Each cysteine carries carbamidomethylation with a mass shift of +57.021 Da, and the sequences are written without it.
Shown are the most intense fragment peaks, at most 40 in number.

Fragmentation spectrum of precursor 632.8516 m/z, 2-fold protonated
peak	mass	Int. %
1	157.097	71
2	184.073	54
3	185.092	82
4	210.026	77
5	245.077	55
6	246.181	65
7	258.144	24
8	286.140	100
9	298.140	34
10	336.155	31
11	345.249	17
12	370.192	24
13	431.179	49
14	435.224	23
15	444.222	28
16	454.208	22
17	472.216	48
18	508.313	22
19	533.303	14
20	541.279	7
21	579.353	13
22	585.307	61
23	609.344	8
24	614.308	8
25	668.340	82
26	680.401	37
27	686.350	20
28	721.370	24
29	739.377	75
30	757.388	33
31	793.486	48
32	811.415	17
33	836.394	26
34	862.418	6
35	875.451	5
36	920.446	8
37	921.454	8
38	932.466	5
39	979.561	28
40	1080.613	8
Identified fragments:
a2: 157.10
b2: 185.09
y2: 246.18
a3: 258.14
b3: 286.14
internal-TAY: 336.16
y3: 345.25
internal-TAYV: 435.22
a4: 444.22
b4-H2O: 454.21
b4: 472.22
y4: 508.31
y5: 579.35
b5: 585.31
b6-H2O: 668.34
y6: 680.40
b6: 686.35
b7-H2O: 739.38
b7: 757.39
y7: 793.49
b8: 920.45
b8 13C: 921.45
y8: 979.56
y9: 1080.61
Sequence: PSTWLTAYVVK [99%]
Mods: none; Molecular formula: C61H93N13O16; Calculated mass: 1263.6863 Da; Protein match: Complement C3 (C3, Q2UVX4); Location: 1073-1083; Protein's organism: Bos taurus; Observed mass: 1263.689 Da; Stretches of unproven order: P1-S2, V10-K11

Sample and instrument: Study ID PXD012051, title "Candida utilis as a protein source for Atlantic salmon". Origin (species): Salmo salar. Recorded for this sample: material: blood plasma. Enzyme: trypsin. The measurements were made on Q Exactive.